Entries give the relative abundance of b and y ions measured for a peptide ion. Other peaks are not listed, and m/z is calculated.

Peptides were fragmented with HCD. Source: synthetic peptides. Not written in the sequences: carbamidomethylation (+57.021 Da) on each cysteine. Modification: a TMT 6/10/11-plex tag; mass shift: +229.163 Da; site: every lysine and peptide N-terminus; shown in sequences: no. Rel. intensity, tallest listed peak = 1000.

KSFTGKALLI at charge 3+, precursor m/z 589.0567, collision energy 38
(132.102) 182 y1+
(245.186) 454 y2+
(294.218) 637 b1++
(337.734) 546 b2++
(411.268) 1000 b3++
(461.792) 637 b4++
(490.302) 91 b5++
(587.428) 182 b1+
(589.871) 637 y9++
(668.931) 819 b6++
(704.450) 728 b7++
(760.992) 819 b8++
(817.534) 273 b9++
(843.586) 454 y6+
(944.634) 454 y7+
(1091.703) 182 y8+
(1178.735) 364 y9+

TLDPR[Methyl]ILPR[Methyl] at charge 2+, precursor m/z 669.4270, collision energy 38
(189.135) 40 y1+
(286.187) 20 y2+
(331.218) 30 b1+
(390.266) 1000 y6++
(399.271) 10 y3+
(444.302) 20 b2+
(512.355) 30 y4+
(559.329) 330 b3+
(779.525) 90 y6+

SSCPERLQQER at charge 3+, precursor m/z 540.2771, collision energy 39
(175.119) 970 y1+
(304.162) 100 y2+
(317.202) 150 b1+
(404.234) 410 b2+
(415.236) 220 y6++
(432.220) 190 y3+
(473.734) 280 b6++
(479.757) 10 y7++
(528.283) 150 y8++
(530.276) 140 b7++
(560.279) 330 y4+
(564.265) 1000 b3+
(594.306) 360 b8++
(608.299) 80 y9++
(651.815) 130 y10++
(658.335) 210 b9++
(673.363) 530 y5+
(722.856) 370 b10++
(790.360) 210 b5+
(946.461) 10 b6+
(1055.559) 10 y8+

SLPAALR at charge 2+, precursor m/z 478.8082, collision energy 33
(175.119) 1000 y1+
(264.169) 70 y5++
(288.203) 30 y2+
(317.202) 230 b1+
(359.240) 20 y3+
(430.286) 390 b2+
(527.339) 290 b3+
(598.376) 270 b4+
(640.414) 90 y6+
(669.413) 560 b5+
(782.497) 170 b6+

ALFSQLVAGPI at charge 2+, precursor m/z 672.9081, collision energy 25
(132.102) 10 y1+
(229.155) 1000 y2+
(286.176) 420 y3+
(357.213) 180 y4+
(414.291) 20 b2+
(456.282) 40 y5+
(561.360) 30 b3+
(648.392) 20 b4+
(776.450) 100 b5+
(889.534) 110 b6+
(988.603) 140 b7+
(1059.640) 100 b8+
(1116.661) 100 b9+

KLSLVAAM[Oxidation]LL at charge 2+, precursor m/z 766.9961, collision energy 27
(245.186) 40 y2+
(392.221) 70 y3+
(463.258) 30 y4+
(500.352) 110 b5++
(534.296) 30 y5+
(535.871) 120 b6++
(571.389) 270 b7++
(587.428) 20 b1+
(633.364) 10 y6+
(644.907) 1000 b8++
(700.512) 10 b2+
(701.449) 840 b9++
(787.544) 10 b3+
(900.628) 20 b4+
(999.697) 70 b5+
(1070.734) 50 b6+
(1141.771) 50 b7+
(1288.806) 20 b8+

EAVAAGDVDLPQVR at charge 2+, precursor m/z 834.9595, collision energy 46
(175.119) 810 y1+
(274.187) 110 y2+
(359.213) 980 b1+
(430.250) 1000 b2+
(499.299) 330 y4+
(529.318) 560 b3+
(600.355) 410 b4+
(612.383) 780 y5+
(671.393) 120 b5+
(727.410) 20 y6+
(728.414) 50 b6+
(826.478) 80 y7+
(843.441) 230 b7+
(942.509) 20 b8+
(1057.536) 100 b9+
(1140.601) 10 y11+

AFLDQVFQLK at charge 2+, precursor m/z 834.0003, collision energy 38
(301.207) 850 b1+
(376.276) 910 y1+
(448.276) 720 b2+
(489.360) 510 y2+
(561.360) 290 b3+
(610.366) 10 y8++
(617.418) 300 y3+
(676.387) 1000 b4+
(764.487) 500 y4+
(804.445) 550 b5+
(863.555) 160 y5+
(903.514) 340 b6+
(991.614) 220 y6+
(1050.582) 160 b7+
(1106.641) 140 y7+
(1178.641) 150 b8+
(1219.725) 60 y8+
(1291.725) 50 b9+
(1366.793) 60 y9+

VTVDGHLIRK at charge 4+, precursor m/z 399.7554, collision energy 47
(178.130) 40 y2+++
(323.234) 40 y3++
(329.239) 1000 b1+
(376.276) 320 y1+
(379.776) 120 y4++
(430.286) 600 b2+
(448.306) 20 y5++
(476.816) 80 y6++
(529.355) 60 b3+
(644.382) 60 b4+
(701.403) 40 b5+